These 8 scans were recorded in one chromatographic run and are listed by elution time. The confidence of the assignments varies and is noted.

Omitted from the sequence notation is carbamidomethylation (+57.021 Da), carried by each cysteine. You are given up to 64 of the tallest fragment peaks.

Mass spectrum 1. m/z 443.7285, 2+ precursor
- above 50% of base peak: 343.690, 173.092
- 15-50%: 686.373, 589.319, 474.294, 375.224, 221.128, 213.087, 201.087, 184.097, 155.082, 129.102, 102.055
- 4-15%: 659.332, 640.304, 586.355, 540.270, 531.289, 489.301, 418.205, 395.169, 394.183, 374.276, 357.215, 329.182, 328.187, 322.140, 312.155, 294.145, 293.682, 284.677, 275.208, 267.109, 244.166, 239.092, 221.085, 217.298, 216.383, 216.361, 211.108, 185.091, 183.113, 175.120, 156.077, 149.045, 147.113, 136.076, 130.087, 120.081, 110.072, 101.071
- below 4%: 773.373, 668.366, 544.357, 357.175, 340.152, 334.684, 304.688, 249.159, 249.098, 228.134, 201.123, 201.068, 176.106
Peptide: AEPDVK(succ)K
Confidence: 90%
Alternatives: n/a
Cleavages seen: 5 of 6
Taxon: Mus musculus
What each peak is:
* 102.055 = imm E
* 129.102 = y1-H2O
* 130.087 = y1-NH3
* 147.113 = y1
* 173.092 = a2
* 185.091 = int PD-CO
* 201.087 = b2
* 213.087 = int PD
* 312.155 = int PDV
* 328.187 = int VK(succ)
* 334.684 = y5-H2O²⁺
* 343.690 = y5²⁺
* 357.215 = y2-H2O
* 375.224 = y2
* 474.294 = y3
* 540.270 = int PDVK(succ)
* 589.319 = y4
* 668.366 = y5-H2O
* 686.373 = y5

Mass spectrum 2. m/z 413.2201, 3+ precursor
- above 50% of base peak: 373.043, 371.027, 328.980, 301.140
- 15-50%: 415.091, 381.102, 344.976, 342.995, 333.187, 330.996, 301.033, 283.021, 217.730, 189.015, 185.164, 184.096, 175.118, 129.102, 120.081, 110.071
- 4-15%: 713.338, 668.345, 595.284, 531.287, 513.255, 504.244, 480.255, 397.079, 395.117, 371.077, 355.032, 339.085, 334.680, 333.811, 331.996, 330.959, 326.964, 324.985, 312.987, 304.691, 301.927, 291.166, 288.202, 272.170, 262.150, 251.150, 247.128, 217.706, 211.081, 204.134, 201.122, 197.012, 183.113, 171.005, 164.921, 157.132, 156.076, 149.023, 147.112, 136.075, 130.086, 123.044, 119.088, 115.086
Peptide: LVEK(succ)HNEIR
Confidence: 40%
Alternatives: anything else (confidence 60%)
What each peak is:
* 110.071 = imm H
* 175.118 = y1
* 185.164 = a2
* 288.202 = y2
* 334.680 = y5²⁺
* 504.244 = y7-H2O²⁺
* 513.255 = y7²⁺
* 531.287 = y4
* 668.345 = y5

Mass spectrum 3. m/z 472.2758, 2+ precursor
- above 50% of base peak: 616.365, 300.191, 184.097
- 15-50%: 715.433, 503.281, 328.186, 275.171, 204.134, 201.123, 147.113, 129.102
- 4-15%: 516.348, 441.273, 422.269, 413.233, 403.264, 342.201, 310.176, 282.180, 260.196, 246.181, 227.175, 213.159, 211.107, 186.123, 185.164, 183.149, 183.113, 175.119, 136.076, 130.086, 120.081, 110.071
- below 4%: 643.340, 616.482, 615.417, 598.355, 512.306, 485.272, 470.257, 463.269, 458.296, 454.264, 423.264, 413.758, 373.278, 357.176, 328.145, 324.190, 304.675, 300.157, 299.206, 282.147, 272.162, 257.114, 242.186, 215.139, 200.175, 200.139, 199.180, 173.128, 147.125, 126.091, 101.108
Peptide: EVVLVEQK
Confidence: 80%
Alternatives: anything else (confidence 20%)
What each peak is:
* 101.108 = imm K
* 129.102 = y1-H2O
* 130.086 = y1-NH3
* 147.113 = y1
* 185.164 = int VL-CO
* 201.123 = a2
* 211.107 = b2-H2O
* 213.159 = int VL
* 275.171 = y2
* 300.191 = a3
* 310.176 = b3-H2O
* 324.190 = int LVE-H2O
* 328.186 = b3
* 342.201 = int LVE
* 357.176 = int VEQ
* 423.264 = b4-H2O
* 441.273 = b4
* 463.269 = p-H2O²⁺
* 470.257 = int LVEQ
* 485.272 = y4-H2O
* 503.281 = y4
* 598.355 = y5-H2O
* 616.365 = y5
* 715.433 = y6

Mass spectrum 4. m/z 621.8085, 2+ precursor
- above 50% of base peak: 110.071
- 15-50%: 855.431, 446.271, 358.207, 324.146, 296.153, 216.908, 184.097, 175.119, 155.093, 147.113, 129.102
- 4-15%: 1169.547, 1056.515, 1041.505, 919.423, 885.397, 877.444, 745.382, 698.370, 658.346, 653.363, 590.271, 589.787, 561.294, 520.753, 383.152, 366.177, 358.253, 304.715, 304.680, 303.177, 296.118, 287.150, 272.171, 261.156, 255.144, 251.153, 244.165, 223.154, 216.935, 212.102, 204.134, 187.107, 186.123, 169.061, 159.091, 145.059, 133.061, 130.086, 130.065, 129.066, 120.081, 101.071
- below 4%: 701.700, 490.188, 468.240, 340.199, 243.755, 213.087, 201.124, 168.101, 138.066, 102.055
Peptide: HK(succ)GEVSFPGGK
Confidence: 75%
Alternatives: anything else (confidence 25%)
What each peak is:
* 102.055 = imm E
* 110.071 = imm H
* 120.081 = imm F
* 129.102 = y1-H2O
* 130.086 = y1-NH3
* 147.113 = y1
* 186.123 = y2-H2O
* 187.107 = y2-NH3
* 204.134 = y2
* 212.102 = int PGG
* 261.156 = y3
* 340.199 = y4-H2O
* 358.207 = y4
* 366.177 = b2
* 877.444 = y9
* 885.397 = b7

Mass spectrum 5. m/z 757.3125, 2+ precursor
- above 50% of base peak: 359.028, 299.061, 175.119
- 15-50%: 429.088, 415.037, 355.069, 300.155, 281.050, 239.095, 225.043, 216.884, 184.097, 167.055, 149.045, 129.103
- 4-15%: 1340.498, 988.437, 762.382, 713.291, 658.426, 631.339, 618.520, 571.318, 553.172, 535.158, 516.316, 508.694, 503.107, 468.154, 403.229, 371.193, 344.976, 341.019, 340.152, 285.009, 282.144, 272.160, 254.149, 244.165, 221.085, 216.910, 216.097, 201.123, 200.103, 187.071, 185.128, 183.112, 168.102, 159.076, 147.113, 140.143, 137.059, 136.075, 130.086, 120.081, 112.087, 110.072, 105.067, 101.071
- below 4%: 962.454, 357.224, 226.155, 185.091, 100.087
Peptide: not identified

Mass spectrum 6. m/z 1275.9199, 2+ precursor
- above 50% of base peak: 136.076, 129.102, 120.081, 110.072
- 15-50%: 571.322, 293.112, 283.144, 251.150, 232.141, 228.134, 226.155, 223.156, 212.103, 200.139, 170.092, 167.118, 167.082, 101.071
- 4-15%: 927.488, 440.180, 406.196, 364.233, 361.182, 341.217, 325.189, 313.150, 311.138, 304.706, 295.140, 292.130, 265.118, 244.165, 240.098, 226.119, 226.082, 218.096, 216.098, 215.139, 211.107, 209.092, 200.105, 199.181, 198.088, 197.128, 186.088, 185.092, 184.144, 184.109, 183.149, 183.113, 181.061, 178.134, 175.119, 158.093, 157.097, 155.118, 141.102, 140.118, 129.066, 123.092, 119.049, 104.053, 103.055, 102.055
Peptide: none found

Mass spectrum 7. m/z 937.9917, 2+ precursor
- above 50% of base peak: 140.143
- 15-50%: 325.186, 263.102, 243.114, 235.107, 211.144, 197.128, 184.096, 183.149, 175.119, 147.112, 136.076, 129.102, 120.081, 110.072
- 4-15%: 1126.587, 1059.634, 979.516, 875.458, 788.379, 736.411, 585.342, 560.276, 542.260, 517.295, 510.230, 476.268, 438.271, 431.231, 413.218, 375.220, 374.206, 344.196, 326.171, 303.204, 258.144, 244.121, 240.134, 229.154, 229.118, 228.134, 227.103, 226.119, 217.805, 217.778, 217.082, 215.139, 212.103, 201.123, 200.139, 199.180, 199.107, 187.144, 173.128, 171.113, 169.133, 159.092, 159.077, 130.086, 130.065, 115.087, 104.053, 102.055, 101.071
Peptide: DFLPLYFGWFLTK(succ)K
Confidence: 80%
Alternatives: anything else (confidence 20%)
What each peak is:
* 120.081 = imm F
* 129.102 = y1-H2O
* 130.086 = y1-NH3
* 136.076 = imm Y
* 147.112 = y1
* 159.092 = imm W
* 235.107 = a2
* 263.102 = b2
* 374.206 = int PLY
* 375.220 = y2
* 476.268 = y3
* 736.411 = y5
* 979.516 = y7
* 1126.587 = y8

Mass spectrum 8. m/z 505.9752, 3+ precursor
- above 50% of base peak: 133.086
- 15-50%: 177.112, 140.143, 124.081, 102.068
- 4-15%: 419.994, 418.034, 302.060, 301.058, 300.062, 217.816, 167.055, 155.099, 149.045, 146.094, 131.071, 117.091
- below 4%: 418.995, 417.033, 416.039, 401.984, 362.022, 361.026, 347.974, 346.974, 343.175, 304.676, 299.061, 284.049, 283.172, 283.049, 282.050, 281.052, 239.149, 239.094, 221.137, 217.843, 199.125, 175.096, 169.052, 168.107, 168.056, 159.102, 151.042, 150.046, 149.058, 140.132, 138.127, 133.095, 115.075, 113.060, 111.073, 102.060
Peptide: no peptide assigned

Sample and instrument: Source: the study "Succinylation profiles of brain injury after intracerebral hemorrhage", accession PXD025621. Sampled organism(s): Mus musculus. The study asks how lysine succinylation of brain proteins changes after intracerebral hemorrhage in mice. Hemorrhage was induced by collagenase injection into the left striatum, with saline-injected sham controls. Brain tissue was taken 3 days later for label-free quantitative succinylproteomics, with three biological replicates per group. Brain tissue lysed in urea buffer with nicotinamide and trichostatin A, trypsin-digested, succinyllysine peptides enriched with antibody beads, C18 ZipTip desalting; EASY-nLC 1200 reverse-phase gradient, Q Exactive HF(-X) data-dependent HCD, label-free quantification. The sample: strain: C57BL/6; material: brain tissue; treatment: sham (saline injection); time: 3 days after surgery; extract: succinyllysine-enriched peptides. Digestion of the proteins employed trypsin. The instrument was Q Exactive HF, and the fragmentation method was HCD.